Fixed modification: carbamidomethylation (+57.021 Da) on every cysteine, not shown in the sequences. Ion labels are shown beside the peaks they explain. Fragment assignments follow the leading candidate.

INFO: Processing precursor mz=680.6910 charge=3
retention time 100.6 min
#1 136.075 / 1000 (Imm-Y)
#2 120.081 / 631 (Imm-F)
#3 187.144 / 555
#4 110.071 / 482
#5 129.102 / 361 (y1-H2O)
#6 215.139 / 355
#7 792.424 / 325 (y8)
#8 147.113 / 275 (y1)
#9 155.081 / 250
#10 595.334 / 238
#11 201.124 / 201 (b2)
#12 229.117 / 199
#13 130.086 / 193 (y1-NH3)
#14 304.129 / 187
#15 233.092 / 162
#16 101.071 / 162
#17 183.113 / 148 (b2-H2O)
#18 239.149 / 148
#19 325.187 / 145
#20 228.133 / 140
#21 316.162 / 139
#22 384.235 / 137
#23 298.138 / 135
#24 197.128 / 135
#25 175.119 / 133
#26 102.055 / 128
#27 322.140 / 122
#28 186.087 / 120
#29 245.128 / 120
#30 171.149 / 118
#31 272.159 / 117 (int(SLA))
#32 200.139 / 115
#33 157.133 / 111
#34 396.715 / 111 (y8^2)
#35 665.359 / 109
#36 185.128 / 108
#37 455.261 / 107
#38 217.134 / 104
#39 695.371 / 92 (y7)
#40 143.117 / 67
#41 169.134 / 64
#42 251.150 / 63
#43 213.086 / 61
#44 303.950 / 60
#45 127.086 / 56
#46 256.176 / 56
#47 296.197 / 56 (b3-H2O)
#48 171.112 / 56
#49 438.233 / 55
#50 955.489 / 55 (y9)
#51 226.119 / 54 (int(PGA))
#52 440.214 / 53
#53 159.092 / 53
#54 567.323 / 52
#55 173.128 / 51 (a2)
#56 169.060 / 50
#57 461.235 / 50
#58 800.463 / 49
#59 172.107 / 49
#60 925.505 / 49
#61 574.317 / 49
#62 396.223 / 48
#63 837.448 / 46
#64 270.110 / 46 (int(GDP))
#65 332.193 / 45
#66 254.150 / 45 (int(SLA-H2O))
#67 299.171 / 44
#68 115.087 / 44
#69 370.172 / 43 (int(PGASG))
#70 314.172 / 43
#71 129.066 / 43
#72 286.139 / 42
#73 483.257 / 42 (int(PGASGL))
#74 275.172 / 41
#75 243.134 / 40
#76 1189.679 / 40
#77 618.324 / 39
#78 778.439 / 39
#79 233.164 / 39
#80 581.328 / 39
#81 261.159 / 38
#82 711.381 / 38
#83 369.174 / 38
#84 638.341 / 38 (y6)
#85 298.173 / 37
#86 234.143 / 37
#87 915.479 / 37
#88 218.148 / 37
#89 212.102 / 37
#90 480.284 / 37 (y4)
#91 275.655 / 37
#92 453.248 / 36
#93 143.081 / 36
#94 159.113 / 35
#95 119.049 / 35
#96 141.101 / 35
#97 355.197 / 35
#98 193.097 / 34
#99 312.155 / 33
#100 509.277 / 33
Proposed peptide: LSLAAAAGDPFAYPGASGLYK
P(correct): 0.90
Other possibilities: n/a
Theoretical neutral mass: 2039.0364 Da; Mass error: +7.2 ppm; Backbone bonds with an ion: 7 of 20; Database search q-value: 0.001; Protein: SRC kinase signaling inhibitor 1 (SRCIN1, A0ABI7YIY5); Position in protein: 578-598; Organism: Felis catus; Observed mass: 2039.051 Da; Residues whose order the peaks leave open: L1-S2, L3-A12, A16-S17, G18-Y20
Probably co-isolated: IDSAPGLGDFLQLHIEQGK/3 at m/z 680.02, with 229.117 [b2], 332.193 [y3], 461.235 [y4], 574.317 [y5], 711.381 [y6]

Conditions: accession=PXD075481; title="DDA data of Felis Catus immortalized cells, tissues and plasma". The sample comes from Felis catus. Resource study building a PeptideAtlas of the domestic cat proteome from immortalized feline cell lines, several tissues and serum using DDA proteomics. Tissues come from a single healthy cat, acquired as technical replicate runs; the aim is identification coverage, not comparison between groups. Sample conditions: material: brain tissue; health: healthy. Protein digestion was performed with trypsin. Instrument: Q Exactive HF; fragmentation: HCD.